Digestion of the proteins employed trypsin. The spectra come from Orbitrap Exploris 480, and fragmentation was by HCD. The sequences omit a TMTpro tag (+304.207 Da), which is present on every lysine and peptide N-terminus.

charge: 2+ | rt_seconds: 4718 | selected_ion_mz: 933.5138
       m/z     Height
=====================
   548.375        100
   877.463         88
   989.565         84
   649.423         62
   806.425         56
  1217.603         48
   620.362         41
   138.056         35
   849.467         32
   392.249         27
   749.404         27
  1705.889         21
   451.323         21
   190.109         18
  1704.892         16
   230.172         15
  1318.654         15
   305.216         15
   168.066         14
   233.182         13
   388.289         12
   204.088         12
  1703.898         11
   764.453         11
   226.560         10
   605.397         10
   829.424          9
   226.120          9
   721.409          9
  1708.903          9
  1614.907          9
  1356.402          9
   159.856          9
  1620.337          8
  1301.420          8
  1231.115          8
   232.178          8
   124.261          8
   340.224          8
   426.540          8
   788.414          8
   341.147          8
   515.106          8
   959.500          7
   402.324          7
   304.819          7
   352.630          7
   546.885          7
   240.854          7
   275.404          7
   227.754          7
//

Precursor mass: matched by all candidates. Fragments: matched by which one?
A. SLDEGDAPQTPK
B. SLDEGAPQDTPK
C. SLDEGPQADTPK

Best fit: B

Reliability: secure
Peaks accounted for:
226.120 int PQ
305.216 whole tag
341.147 int PQD
392.249 b(1)
451.323 y(1)
548.375 y(2)
620.362 b(3)
649.423 y(3)
721.409 a(4)
749.404 b(4)
764.453 y(4)
788.414 b(5)-H2O
806.425 b(5)
849.467 a(6)
877.463 b(6)
989.565 y(6)
1217.603 b(9)
1318.654 b(10)